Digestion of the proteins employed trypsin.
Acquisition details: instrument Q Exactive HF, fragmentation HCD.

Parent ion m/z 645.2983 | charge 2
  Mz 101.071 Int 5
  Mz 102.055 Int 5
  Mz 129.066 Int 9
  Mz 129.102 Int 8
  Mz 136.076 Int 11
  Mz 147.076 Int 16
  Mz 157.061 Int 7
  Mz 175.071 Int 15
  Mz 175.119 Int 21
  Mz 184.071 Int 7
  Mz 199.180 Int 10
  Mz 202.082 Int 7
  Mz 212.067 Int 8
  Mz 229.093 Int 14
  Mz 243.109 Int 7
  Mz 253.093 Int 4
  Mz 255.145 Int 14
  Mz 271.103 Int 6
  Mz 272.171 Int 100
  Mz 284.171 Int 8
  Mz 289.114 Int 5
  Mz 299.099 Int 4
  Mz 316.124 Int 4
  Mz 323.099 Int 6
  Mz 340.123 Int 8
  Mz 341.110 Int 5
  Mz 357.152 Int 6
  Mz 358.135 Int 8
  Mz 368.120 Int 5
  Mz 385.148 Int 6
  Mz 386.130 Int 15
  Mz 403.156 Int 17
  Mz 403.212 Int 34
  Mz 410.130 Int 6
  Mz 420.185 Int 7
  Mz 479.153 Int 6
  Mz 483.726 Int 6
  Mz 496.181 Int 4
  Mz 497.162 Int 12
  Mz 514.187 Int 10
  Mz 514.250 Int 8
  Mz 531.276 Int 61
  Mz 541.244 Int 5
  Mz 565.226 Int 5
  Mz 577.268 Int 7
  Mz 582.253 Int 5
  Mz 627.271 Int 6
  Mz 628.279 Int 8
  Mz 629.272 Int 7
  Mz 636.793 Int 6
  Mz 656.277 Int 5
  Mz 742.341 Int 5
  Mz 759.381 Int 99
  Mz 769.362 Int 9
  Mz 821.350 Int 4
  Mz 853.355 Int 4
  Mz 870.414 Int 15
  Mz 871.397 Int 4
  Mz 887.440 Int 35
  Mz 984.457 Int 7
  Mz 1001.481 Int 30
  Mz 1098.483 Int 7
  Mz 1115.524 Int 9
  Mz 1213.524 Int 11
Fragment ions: y1 = 175.12; y2 = 272.17; y3 = 403.21; y4 = 531.28; y6 = 759.38; y7 = 887.44; y8 = 1001.48; y9 = 1115.52; b2 = 175.07; b3 = 289.11; b4 = 403.16; y2-17 = 255.15; y5-17 = 629.27; y7-17 = 870.41; y8-17 = 984.46; b2-18 = 157.06; b3-18 = 271.10; b4-18 = 385.15; b4-17 = 386.13; b5-17 = 514.19; b6-17 = 627.27; a2 = 147.08; internal SN-18 = 184.07; internal SN = 202.08; internal NN = 229.09; internal NQ = 243.11; internal SNN = 316.12; internal NNQ = 357.15; imm(Q) = 101.07
Peptide candidates:
- SSNNQLDQMPR 99%
Molecular formula: C50H84N18O20S
Calculated monoisotopic mass: 1288.5830 Da
Error: -0.7 ppm
Intensity explained: 72%
Bonds covered: 8 of 10
Measured neutral mass: 1288.582 Da
Residues whose order the peaks leave open: L6-D7